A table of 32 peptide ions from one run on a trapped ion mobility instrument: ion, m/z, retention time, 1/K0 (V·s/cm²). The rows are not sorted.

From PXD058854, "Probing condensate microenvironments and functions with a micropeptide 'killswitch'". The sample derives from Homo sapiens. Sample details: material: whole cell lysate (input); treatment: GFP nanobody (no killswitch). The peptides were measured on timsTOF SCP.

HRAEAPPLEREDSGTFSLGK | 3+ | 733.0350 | 25.5 min | 0.922
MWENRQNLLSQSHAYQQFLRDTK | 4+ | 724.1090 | 38.2 min | 0.963
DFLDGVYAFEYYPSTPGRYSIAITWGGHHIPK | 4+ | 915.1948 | 54.7 min | 1.114
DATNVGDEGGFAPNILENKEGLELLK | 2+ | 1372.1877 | 50.6 min | 1.401
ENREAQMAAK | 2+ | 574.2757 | 10.9 min | 0.914
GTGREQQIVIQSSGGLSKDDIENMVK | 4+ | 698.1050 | 36.6 min | 0.935
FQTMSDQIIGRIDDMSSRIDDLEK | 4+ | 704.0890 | 51.8 min | 0.945
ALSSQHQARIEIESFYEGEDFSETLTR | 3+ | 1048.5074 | 43.3 min | 1.118
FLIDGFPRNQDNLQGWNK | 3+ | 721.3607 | 43.3 min | 0.903
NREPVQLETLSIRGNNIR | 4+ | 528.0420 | 31.9 min | 0.839
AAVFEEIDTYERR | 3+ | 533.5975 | 33.7 min | 0.802
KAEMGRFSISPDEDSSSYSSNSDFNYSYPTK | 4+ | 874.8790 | 35.5 min | 0.962
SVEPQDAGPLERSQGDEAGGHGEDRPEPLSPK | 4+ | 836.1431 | 23.7 min | 1.047
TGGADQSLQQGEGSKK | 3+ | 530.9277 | 11.2 min | 0.805
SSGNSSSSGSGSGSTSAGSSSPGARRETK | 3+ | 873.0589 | 10.5 min | 1.064
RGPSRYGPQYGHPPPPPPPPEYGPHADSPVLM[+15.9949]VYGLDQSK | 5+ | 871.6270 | 36.7 min | 1.108
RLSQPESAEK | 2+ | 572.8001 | 11.1 min | 0.906
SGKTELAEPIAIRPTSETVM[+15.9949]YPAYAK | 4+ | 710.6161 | 36.1 min | 0.999
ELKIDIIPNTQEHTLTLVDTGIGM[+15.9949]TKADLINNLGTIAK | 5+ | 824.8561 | 60.8 min | 1.058
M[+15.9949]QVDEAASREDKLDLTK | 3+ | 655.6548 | 24.6 min | 0.900
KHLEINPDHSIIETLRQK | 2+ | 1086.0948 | 30.1 min | 1.229
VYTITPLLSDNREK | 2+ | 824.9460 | 35.8 min | 1.129
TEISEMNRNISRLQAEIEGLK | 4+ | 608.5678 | 47.1 min | 0.829
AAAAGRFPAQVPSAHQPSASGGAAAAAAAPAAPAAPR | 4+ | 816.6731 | 28.2 min | 1.130
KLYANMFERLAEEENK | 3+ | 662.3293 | 37.2 min | 0.945
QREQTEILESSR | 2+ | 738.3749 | 16.6 min | 1.015
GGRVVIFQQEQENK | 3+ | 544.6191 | 22.7 min | 0.798
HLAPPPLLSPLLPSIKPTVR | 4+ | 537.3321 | 50.7 min | 0.940
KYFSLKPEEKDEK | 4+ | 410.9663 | 16.7 min | 0.752
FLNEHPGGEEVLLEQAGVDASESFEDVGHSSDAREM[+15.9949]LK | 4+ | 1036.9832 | 46.8 min | 1.205
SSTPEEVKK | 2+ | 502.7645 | 10.7 min | 0.839
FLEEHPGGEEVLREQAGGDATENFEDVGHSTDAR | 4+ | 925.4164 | 33.0 min | 1.120